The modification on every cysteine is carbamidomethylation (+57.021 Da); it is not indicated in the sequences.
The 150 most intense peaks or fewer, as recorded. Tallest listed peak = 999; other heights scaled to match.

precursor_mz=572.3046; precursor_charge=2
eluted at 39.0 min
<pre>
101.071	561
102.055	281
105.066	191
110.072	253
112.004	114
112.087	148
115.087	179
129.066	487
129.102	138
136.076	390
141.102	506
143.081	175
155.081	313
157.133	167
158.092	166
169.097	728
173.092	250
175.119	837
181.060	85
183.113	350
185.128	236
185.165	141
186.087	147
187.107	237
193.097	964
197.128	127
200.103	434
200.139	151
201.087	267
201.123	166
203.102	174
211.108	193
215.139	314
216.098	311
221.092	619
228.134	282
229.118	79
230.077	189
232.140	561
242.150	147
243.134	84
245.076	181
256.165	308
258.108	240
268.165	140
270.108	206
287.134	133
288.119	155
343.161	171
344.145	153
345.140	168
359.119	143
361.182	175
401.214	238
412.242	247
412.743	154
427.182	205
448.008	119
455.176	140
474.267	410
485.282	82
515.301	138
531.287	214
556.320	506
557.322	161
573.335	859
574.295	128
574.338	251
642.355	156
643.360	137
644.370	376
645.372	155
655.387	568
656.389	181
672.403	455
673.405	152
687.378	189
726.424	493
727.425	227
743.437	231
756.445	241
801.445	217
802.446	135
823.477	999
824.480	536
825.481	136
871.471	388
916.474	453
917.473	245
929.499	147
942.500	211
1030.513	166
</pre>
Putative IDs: {"LNDEVVLEGR": "99%"}
Calculated mass: 1142.5932 Da
Precursor mass error: +1.3 ppm
Share of listed intensity explained: 22%
Backbone bonds with an ion: 8 of 9
Protein match: Single-stranded DNA-binding protein (Synpcc7942_0079, Q31S58)
Location: 63-72
What each peak is: y1 175.119, y2 232.140, y3 361.182, y4 474.267, y6 672.403, y7 801.445, y8 916.474, y9 1030.513, b2 228.134, b3 343.161, y1-17 158.092, b2-17 211.108, b4-17 455.176, a2 200.139, int. DEV 344.145, int. NDE 359.119, imm. E 102.055, imm. R-17 112.087, y6 iso1 673.405, y7 iso1 802.446, y8 iso1 917.473

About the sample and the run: The origin of the sample is Synechococcus elongatus PCC 7942 = FACHB-805. Sample conditions: strain: PCC 7942; material: isolated thylakoid membranes; genotype: wild type; medium: BG11; treatment: growth light (40 µmol photons m-2 s-1); time: 14 days. Digestion enzyme: trypsin. Data were collected on Q Exactive.